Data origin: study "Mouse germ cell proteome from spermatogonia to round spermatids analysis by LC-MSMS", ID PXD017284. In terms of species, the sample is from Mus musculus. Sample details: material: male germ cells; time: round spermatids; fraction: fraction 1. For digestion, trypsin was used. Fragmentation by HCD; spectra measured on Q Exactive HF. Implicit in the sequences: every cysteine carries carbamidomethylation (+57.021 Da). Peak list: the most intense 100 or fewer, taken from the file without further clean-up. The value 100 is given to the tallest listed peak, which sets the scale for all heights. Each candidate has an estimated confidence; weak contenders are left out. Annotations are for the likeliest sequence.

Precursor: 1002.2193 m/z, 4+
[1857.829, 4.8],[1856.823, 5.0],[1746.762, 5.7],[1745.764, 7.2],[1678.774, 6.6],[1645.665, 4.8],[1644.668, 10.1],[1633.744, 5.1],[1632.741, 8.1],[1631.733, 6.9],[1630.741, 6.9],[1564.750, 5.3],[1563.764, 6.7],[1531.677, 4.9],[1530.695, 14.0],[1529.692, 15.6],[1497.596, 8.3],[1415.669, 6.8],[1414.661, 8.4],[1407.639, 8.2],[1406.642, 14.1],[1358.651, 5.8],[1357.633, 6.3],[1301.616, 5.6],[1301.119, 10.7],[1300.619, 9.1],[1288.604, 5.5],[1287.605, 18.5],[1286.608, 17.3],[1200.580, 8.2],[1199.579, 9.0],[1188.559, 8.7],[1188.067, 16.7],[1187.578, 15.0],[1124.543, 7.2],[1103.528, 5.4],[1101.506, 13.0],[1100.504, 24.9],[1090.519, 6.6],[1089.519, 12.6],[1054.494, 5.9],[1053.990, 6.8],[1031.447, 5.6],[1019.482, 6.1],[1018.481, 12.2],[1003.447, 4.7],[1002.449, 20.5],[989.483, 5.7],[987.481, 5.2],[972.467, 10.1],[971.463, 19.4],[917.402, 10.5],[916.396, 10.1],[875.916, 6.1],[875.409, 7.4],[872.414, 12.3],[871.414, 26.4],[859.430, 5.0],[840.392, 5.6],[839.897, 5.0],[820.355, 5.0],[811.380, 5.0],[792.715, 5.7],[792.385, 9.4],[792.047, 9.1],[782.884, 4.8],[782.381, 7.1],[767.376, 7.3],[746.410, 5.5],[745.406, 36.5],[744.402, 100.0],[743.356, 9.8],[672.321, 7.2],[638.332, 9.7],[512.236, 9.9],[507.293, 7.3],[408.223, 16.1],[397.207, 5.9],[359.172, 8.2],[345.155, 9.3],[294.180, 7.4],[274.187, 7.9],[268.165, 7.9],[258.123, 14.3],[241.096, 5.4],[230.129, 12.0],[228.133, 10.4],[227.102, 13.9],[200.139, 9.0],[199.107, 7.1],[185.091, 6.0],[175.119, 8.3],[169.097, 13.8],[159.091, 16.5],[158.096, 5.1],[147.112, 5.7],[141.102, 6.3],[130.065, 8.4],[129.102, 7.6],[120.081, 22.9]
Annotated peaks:
mz,ion
175.119,y1
274.187,y2
744.402,y6
859.430,y7
987.481,y8
1124.543,y9
1287.605,y10
1563.764,y12
782.381,y12(2+)
1678.774,y13
839.897,y13(2+)
875.409,y14(2+)
1053.990,y17(2+)
1103.528,y18(2+)
1187.578,y20(2+)
792.047,y20(3+)
1300.619,y22(2+)
672.321,b6
743.356,b7
871.414,b8
1018.481,b9
1089.519,b10
1406.642,b13
1632.741,b15
141.102,int(PA-CO)
169.097,int(PA)
199.107,int(PE-CO)
227.102,int(PE)
268.165,int(PAV)
397.207,int(EPAV)
512.236,int(PAVED)
120.081,immonium F
745.406,y6+i
746.410,y6+2i
782.884,y12(2+)+i
792.385,y20(3+)+i
792.715,y20(3+)+2i
840.392,y13(2+)+i
872.414,b8+i
875.916,y14(2+)+i
1019.482,b9+i
1054.494,y17(2+)+i
1090.519,b10+i
1288.604,y10+i
1301.119,y22(2+)+i
1301.616,y22(2+)+2i
1407.639,b13+i
1633.744,b15+i
Hits: {"KEVEDAAQFATTDPEPAVEDIAN(deam)YLYHQDPPFEVR": 0.99}
Mods: deamidation on N23
Elemental formula: C179H261N43O62
Calculated monoisotopic mass: 4004.8592 Da
Error: -2.8 ppm
Bond coverage: 19 of 34
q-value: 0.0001
Protein: Pyruvate dehydrogenase E1 component subunit alpha, testis-specific form, mitochondrial (Pdha2, P35487)
Protein's organism: Mus musculus
Precursor neutral mass: 4004.848 Da
Order taken from the database: K1-A6, T11-D13, P14-E15, P16-A17, E19-I21, Y24-L25, P30-E33